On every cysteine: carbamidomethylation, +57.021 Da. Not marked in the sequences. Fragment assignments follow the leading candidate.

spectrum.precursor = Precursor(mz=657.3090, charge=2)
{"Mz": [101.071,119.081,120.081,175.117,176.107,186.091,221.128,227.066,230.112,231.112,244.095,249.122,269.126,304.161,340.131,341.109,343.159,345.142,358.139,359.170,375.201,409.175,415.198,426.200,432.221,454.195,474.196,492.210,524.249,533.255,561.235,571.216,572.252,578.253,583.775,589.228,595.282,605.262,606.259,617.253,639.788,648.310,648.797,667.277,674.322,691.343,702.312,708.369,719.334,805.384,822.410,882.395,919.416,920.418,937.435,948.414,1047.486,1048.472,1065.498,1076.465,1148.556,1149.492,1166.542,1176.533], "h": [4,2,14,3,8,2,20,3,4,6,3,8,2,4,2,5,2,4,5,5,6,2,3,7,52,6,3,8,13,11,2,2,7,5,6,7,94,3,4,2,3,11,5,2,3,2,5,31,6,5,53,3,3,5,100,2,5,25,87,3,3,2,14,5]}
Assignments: 175.12: y_1; 304.16: y_2; 375.20: y_3; 432.22: y_4; 595.28: y_5; 708.37: y_6; 822.41: y_7; 937.44: y_8; 1065.50: y_9; 533.26: y_9(2+); 1166.54: y_10; 583.78: y_10(2+); 249.12: b_2; 492.21: b_4; 606.26: b_5; 719.33: b_6; 882.40: b_7; 415.20: y_4-NH3; 578.25: y_5-NH3; 691.34: y_6-NH3; 805.38: y_7-NH3; 919.42: y_8-H2O; 920.42: y_8-NH3; 1047.49: y_9-H2O; 1048.47: y_9-NH3; 524.25: y_9-H2O(2+); 231.11: b_2-H2O; 359.17: b_3-H2O; 474.20: b_4-H2O; 589.23: b_5-NH3; 702.31: b_6-NH3; 221.13: a_2; 648.31: precursor-H2O(2+); 648.80: precursor-NH3(2+); 230.11: TQ internal; 343.16: DNL internal; 345.14: TQD internal; 101.07: Q immonium; 120.08: F immonium
First choice: FTQDNLYGAER (99%)
Formula: C57H84N16O20 | Explained intensity: 88% | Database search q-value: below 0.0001 | Taxon: Sus scrofa | Measured neutral mass: 1312.603 Da | Order not fixed by the main ion series: none

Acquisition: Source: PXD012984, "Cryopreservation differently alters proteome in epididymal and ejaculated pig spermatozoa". This one is from Sus scrofa domesticus. Sample details: material: spermatozoa. Peptides were produced with trypsin as the protease. Instrument for these spectra: TripleTOF 5600.